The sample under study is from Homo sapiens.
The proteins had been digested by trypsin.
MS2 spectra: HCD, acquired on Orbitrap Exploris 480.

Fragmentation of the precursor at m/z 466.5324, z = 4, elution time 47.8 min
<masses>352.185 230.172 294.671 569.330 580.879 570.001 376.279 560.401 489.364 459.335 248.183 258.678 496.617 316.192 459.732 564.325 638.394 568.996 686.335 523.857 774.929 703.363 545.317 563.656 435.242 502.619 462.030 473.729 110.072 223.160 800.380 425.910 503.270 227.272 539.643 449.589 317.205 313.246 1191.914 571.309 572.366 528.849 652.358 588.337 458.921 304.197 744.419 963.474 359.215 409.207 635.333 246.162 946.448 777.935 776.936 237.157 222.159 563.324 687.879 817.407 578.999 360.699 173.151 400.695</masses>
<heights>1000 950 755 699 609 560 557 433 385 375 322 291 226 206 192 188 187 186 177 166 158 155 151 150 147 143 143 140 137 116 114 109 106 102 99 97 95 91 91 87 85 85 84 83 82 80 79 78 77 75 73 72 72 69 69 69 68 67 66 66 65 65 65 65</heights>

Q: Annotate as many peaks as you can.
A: 376.279 is y1 +K[TMT6plex], 489.364 is y2 +L, 560.401 is y3 +A, 459.335 is y4^2 +K[TMT6plex], 523.857 is y5^2 +E, 580.879 is y6^2 +N, 638.394 is y7^2 +D, 237.157 is b2^2 +[TMT6plex]-RS, 588.337 is b3 +D, 294.671 is b3^2, 703.363 is b4 +D, 352.185 is b4^2, 817.407 is b5 +N, 409.207 is b5^2, 946.448 is b6 +E, 473.729 is b6^2, 652.358 is b7^2 +K[TMT6plex], 435.242 is b7^3, 687.879 is b8^2 +A, 458.921 is b8^3, 744.419 is b9^2 +L, 496.617 is b9^3, 572.366 is y6-17^2, 571.309 is b3-17, 686.335 is b4-17, 800.380 is b5-17, 400.695 is b5-17^2, 462.030 is p-18^4, 230.172 is tag ion

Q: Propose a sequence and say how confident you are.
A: [TMT6plex]-RSDDNEK[TMT6plex]ALK[TMT6plex] (99%)

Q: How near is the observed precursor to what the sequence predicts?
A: The error is +9.4 ppm relative to the theoretical m/z of 466.5280.